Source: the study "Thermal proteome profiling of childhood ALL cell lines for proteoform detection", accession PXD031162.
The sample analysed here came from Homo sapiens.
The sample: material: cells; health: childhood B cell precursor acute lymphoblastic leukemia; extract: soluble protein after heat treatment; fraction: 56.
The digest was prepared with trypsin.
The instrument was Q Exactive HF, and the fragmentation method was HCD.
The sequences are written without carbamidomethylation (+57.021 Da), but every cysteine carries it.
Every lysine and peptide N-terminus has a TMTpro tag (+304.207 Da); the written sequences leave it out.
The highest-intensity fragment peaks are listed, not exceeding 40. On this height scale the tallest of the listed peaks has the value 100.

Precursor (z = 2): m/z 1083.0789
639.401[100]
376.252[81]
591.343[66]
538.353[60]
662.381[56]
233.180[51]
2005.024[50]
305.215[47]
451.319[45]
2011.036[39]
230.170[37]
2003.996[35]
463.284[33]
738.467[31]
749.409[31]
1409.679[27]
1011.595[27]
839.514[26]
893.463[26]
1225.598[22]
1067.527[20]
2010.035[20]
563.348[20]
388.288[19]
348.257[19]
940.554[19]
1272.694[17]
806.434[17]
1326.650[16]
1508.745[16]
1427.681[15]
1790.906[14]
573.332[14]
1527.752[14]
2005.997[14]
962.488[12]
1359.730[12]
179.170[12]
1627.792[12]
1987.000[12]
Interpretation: ASQASGSSSSATTVTSK
Chance of being right: 0.99
Chemical formula: C76[13C]14H155N21[15N]4O35 | Bond coverage: 15 of 16 | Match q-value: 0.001 | Protein: Lysine-specific demethylase 3B (KDM3B, Q7LBC6) | Position in protein: 653-669 | Protein's organism: Homo sapiens | Neutral mass: 2164.143 Da | Termini: one end was not made by the enzyme
Fragment annotation: 305.215 whole tag, 348.257 a1+, 376.252 b1+, 451.319 y1+, 463.284 b2+, 538.353 y2+, 563.348 a3+, 573.332 b3-H2O+, 591.343 b3+, 639.401 y3+, 662.381 b4+, 738.467 y4+, 749.409 b5+, 806.434 b6+, 839.514 y5+, 893.463 b7+, 940.554 y6+, 962.488 b8-H2O+, 1011.595 y7+, 1067.527 b9+, 1225.598 b11+, 1272.694 y10+, 1326.650 b12+, 1359.730 y11+, 1409.679 b13-H2O+, 1427.681 b13+, 1508.745 b14-H2O+, 1627.792 b15+